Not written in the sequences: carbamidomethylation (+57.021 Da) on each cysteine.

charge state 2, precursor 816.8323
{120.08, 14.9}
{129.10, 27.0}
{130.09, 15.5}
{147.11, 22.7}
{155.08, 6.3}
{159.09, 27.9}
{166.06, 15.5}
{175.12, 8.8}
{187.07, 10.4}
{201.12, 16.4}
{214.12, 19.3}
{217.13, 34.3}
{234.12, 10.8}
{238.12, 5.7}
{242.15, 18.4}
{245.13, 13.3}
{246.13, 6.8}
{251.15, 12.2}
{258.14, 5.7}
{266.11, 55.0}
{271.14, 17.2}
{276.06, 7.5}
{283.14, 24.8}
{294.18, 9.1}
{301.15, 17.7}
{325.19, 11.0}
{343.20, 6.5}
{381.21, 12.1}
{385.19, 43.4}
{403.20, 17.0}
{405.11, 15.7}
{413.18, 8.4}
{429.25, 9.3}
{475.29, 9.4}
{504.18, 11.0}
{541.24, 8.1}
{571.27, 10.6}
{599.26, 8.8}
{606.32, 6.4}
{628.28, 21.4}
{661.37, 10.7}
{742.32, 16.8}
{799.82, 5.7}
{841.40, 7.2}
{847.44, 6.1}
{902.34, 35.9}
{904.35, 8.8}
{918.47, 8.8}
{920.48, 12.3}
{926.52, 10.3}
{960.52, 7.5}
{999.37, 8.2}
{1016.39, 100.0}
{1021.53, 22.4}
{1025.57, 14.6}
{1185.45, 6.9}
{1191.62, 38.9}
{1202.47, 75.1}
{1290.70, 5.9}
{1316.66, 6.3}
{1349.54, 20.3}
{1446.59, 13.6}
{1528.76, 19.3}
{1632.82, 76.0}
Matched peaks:
y1 +K	147.11
y2 +F	294.18
y3 +S	381.21
y4 +C	541.24
y5 +S	628.28
y6 +N	742.32
y7 +C	902.34
y8 +N	1016.39
y9 +W	1202.47
y10 +F	1349.54
y11 +P	1446.59
b2 +EG	187.07
y1-H2O	129.10
y1-NH3	130.09
y8-NH3	999.37
y9-NH3	1185.45
b3-H2O	266.11
b4-H2O	413.18
b5-H2O	599.26
internal GP	155.08
internal PF-CO	217.13
internal PF	245.13
F immonium	120.08
W immonium	159.09
Leading candidate: EGPFWNCNSCSFK
Confidence: 99%
Also possible: none in contention
Molecular formula: C71H97N19O22S2; Calculated monoisotopic mass: 1631.6497 Da; Matched intensity: 49%; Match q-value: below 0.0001; Protein match: E3 SUMO-protein ligase RanBP2 (Ranbp2, A0A8I5YC36); Location: 1346-1358; Taxon: Rattus norvegicus; Precursor neutral mass: 1631.650 Da; Residues the ladder does not order: E1-G2

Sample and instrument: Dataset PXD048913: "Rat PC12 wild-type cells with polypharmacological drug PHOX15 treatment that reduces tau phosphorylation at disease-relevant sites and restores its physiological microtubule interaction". Derived from Rattus norvegicus. The proteins had been digested by trypsin. Note that the instrument was Q Exactive.